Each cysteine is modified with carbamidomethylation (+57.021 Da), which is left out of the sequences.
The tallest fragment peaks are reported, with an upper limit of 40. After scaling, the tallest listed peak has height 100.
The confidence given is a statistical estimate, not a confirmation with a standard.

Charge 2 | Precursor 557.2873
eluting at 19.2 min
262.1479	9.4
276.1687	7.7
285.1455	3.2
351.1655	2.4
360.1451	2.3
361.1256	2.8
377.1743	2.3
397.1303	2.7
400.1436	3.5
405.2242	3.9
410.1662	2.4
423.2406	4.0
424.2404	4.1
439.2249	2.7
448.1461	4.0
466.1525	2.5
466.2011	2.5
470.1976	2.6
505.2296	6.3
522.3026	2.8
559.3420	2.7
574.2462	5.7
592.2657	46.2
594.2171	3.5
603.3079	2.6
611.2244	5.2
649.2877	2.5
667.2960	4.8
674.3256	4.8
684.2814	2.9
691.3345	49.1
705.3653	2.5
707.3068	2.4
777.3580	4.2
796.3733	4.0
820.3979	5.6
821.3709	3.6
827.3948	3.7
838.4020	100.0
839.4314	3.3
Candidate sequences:
1) FKFVSQDSR	near certain
Monoisotopic mass: 1112.5615 Da
Mass error: -1.3 ppm
Share of listed intensity explained: 75%
Bonds covered: 6 of 8
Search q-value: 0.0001
Observed mass: 1112.560 Da
Order not shown by the fragments: F1-K2, S8-R9
Peak assignments: 262.1479 y(2) +SR; 377.1743 y(3) +D; 505.2296 y(4) +Q; 592.2657 y(5) +S; 691.3345 y(6) +V; 838.4020 y(7) +F; 276.1687 b(2) +FK; 423.2406 b(3) +F; 522.3026 b(4) +V; 360.1451 y(3)-NH3; 574.2462 y(5)-H2O; 820.3979 y(7)-H2O; 821.3709 y(7)-NH3; 405.2242 b(3)-H2O

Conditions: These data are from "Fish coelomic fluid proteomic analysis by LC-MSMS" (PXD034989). Digested with trypsin. Instrument for these spectra: timsTOF Pro.